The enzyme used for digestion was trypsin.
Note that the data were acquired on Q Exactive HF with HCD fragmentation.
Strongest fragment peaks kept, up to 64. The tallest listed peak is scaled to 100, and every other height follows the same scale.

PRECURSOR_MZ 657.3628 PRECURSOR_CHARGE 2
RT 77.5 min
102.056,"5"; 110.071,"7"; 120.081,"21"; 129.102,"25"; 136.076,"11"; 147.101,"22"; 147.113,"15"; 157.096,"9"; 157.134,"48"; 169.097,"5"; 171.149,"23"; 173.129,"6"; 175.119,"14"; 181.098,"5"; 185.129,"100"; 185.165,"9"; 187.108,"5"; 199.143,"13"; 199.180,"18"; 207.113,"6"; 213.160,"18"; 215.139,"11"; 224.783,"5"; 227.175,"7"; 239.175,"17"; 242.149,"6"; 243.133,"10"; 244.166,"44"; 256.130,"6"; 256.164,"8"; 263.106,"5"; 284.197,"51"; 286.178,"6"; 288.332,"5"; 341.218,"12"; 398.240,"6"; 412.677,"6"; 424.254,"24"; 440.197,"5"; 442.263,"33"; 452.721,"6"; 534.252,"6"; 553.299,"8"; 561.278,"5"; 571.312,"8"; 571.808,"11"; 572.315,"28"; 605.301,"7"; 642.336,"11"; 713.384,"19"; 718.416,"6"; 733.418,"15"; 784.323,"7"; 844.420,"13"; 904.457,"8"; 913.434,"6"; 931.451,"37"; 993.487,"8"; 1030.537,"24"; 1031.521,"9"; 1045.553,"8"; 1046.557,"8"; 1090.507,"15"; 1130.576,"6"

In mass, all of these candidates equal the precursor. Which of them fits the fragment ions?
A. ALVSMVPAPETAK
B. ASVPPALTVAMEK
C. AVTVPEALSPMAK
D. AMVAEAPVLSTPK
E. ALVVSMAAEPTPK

ALVVSMAAEPTPK, listed as E.

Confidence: 99%
Assigned peaks: 102.056 E immonium, 129.102 y1-H2O+, 147.113 y1+, 157.134 a2+, 169.097 int VS-H2O, 171.149 int VV-CO, 185.129 b2+, 185.165 int LV-CO, 187.108 int VS, 199.143 int VV, 213.160 int LV, 244.166 y2+, 284.197 b3+, 286.178 int VVS, 424.254 y4-H2O+, 442.263 y4+, 553.299 y5-H2O+, 571.312 y5+, 642.336 y6+, 713.384 y7+, 844.420 y8+, 913.434 y9-H2O+, 931.451 y9+, 1030.537 y10+